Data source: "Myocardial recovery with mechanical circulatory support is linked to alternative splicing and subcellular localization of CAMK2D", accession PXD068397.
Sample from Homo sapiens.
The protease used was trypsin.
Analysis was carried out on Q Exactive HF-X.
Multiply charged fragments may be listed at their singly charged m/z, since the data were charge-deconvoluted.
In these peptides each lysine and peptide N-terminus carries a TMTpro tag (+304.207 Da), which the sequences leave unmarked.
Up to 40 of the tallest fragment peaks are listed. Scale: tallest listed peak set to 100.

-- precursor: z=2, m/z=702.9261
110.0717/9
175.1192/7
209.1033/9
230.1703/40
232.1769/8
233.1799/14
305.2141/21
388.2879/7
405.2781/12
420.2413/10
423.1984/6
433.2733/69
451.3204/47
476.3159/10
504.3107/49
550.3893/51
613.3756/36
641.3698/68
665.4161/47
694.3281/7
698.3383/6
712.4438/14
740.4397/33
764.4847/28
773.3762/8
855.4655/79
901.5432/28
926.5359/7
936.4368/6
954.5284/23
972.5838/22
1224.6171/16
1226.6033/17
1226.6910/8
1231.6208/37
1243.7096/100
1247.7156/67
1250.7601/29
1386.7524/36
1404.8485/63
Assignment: QAHVDVK (firm)
Modified residues: only the fixed ones
Elemental formula: C50[13C]14H107N13[15N]4O17
Explained intensity: 64%
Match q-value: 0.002
Neutral mass: 1403.838 Da
Ion assignments:
110.0717/9 Imm-H
175.1192/7 ?
209.1033/9 AH internal
230.1703/40 ?
232.1769/8 ?
233.1799/14 ?
305.2141/21 intact tag
388.2879/7 ?
405.2781/12 a1
420.2413/10 ?
423.1984/6 AHVD internal
433.2733/69 b1
451.3204/47 y1
476.3159/10 a2
504.3107/49 b2
550.3893/51 y2
613.3756/36 a3
641.3698/68 b3
665.4161/47 y3
694.3281/7 ?
698.3383/6 ?
712.4438/14 a4
740.4397/33 b4
764.4847/28 y4
773.3762/8 ?
855.4655/79 b5
901.5432/28 y5
926.5359/7 a6
936.4368/6 ?
954.5284/23 b6
972.5838/22 y6
1224.6171/16 ?
1226.6033/17 ?
1226.6910/8 ?
1231.6208/37 ?
1243.7096/100 ?
1247.7156/67 ?
1250.7601/29 ?
1386.7524/36 ?
1404.8485/63 precursor